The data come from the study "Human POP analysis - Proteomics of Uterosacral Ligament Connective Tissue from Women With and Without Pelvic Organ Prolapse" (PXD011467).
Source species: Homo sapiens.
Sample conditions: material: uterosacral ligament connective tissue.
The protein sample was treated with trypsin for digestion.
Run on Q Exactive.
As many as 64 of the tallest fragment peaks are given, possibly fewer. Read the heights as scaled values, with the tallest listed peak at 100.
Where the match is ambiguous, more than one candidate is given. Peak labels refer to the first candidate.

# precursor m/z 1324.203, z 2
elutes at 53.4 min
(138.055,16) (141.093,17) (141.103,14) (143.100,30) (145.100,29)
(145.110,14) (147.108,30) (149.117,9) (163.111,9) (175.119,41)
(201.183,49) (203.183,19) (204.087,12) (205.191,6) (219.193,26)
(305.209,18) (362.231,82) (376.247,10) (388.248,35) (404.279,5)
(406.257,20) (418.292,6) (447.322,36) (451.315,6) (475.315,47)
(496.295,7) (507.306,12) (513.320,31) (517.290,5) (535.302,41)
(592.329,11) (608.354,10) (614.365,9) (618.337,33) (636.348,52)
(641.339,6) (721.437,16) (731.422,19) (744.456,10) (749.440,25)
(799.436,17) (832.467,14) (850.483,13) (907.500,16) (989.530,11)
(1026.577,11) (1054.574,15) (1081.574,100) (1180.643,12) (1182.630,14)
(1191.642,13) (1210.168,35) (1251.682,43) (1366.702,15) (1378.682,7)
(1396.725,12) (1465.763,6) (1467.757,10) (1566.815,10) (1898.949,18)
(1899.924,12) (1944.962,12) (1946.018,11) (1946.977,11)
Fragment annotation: 175.119 = y1 +R | 513.320 = y4 +PIQ | 614.365 = y5 +T | 799.436 = y7 +GQ | 1081.574 = y10 +PAN | 1180.643 = y11 +V | 1251.682 = y12 +A | 1366.702 = y13 +D | 1465.763 = y14 +V | 1898.949 = y18 | 406.257 = b1 +[iTRAQ8plex]-T | 535.302 = b2 +E | 636.348 = b3 +T | 749.440 = b4 +I | 850.483 = b5 +T | 907.500 = b6 +G | 1054.574 = b7 +F | 1182.630 = b8 +Q | 1396.725 = b10 +VD | 1467.757 = b11 +A | 1566.815 = b12 +V | 496.295 = y4-NH3 | 517.290 = b2-H2O | 618.337 = b3-H2O | 731.422 = b4-H2O | 832.467 = b5-H2O | 507.306 = a2 | 608.354 = a3 | 721.437 = a4 | 1026.577 = a7
Proposed peptide: [iTRAQ8plex]-TETITGFQVDAVPANGQTPIQR (prob. 99%)
Modified residues: an iTRAQ 8-plex tag on the N-terminus; Protein's organism: Homo sapiens; Observed mass: 2646.391 Da